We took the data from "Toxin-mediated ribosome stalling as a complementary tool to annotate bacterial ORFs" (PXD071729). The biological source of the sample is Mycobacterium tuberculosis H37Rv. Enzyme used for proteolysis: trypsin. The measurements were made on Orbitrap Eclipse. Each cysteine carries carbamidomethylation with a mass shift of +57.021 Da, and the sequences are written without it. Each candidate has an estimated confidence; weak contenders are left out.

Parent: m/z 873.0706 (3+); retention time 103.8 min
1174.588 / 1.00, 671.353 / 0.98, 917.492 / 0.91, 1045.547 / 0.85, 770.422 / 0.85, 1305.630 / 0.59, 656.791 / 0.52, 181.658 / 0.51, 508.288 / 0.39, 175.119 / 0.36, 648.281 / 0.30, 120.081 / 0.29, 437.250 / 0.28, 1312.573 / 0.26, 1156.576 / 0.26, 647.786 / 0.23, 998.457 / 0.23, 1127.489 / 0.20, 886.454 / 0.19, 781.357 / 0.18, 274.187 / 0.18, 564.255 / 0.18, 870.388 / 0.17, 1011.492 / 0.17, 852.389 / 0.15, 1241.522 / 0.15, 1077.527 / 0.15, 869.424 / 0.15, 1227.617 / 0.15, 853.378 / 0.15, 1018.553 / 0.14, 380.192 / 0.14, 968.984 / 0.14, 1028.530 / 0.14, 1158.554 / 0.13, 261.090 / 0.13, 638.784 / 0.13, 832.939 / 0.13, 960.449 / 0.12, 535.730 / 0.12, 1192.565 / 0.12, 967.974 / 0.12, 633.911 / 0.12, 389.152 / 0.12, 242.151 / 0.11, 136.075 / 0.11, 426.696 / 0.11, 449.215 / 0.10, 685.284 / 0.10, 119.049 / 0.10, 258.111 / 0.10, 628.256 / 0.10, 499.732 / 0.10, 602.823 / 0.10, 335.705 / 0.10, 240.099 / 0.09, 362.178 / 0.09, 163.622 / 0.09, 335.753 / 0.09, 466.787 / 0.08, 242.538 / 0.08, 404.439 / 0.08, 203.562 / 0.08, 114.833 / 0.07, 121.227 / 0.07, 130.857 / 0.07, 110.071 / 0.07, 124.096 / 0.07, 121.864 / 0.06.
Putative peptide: ELHSSGSTAQENAMEQFVYAYVR (very high)
PTMs: none; Theoretical neutral mass: 2616.1915 Da; Mass error: -0.6 ppm; Backbone bonds with an ion: 16 of 22; Protein: Phosphate-binding protein PstS 2 (pstS2, P9WGT9); Species: Mycobacterium tuberculosis; Observed mass: 2616.190 Da
Matched peaks: y1 175.119, y2 274.187, y3 437.250, y4 508.288, y5 671.353, y6 770.422, y7 917.492, y8 1045.547, y9 1174.588, y10 1305.630, y16(2+) 960.449, b3 380.192, b9 870.388, b10 998.457, b10(2+) 499.732, b11 1127.489, b11(2+) 564.255, b12 1241.522, b13 1312.573, b13(2+) 656.791, y8-17 1028.530, y9-18 1156.576, b3-18 362.178, b4-18 449.215, b8-18 781.357, b9-18 852.389, b9-18(2+) 426.696, b13-18(2+) 647.786, b13-17(2+) 648.281, internal QE-18 240.099, internal QE 258.111, internal ME 261.090, internal MEQ 389.152, immonium H 110.071, immonium F 120.081, immonium Y 136.075